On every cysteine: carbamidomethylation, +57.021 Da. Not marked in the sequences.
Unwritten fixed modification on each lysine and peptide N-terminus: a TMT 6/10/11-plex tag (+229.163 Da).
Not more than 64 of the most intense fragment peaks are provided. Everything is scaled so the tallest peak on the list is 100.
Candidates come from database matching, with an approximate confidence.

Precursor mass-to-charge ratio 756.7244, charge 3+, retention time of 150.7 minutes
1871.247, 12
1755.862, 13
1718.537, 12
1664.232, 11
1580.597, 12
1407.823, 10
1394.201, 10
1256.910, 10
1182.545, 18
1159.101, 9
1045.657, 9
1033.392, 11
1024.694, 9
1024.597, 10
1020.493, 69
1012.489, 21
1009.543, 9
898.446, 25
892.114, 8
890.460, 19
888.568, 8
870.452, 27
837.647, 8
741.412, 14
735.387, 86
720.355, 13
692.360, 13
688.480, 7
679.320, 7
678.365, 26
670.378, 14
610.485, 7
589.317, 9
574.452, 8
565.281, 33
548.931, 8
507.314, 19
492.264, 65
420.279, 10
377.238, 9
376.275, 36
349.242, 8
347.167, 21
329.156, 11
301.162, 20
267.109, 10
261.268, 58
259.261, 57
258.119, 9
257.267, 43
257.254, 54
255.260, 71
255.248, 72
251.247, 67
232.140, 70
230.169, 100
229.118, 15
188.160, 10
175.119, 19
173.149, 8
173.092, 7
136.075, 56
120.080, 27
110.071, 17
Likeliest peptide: YGDLGYNSTVVEAYMK
Certainty: almost certain, 99%
Modifications: only the fixed ones
Chemical formula: C97[13C]8H160N20[15N]2O31S
Precursor mass error: -1.6 ppm
Cleavages seen: 10 of 15
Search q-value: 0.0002
Protein match: NADH dehydrogenase [ubiquinone] 1 beta subcomplex subunit 10 (MGAL_10B075031, A0A8B6D4L4)
Residues: 124-139
Protein's organism: Mytilus galloprovincialis
What each peak is: y1+ at 376.28 | y2+ at 507.31 | y3+ at 670.38 | y4+ at 741.41 | y5+ at 870.45 | b3+ at 565.28 | b4+ at 678.37 | b5+ at 735.39 | b6+ at 898.45 | b7+ at 1012.49 | b9-H2O+ at 1182.55 | imm. Y at 136.08 | whole tag at 230.17

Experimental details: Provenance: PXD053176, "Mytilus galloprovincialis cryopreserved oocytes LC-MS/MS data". The analysed material came from Mytilus galloprovincialis. Conditions of this sample: material: oocytes; multiplexed conditions: seawater control, DMSO 1.5 M, ethylene glycol 1.5 M, each cryoprotectant with flash freezing or monitored slow freezing; fraction: 5. Digest: trypsin. Source instrument: LTQ Orbitrap Elite.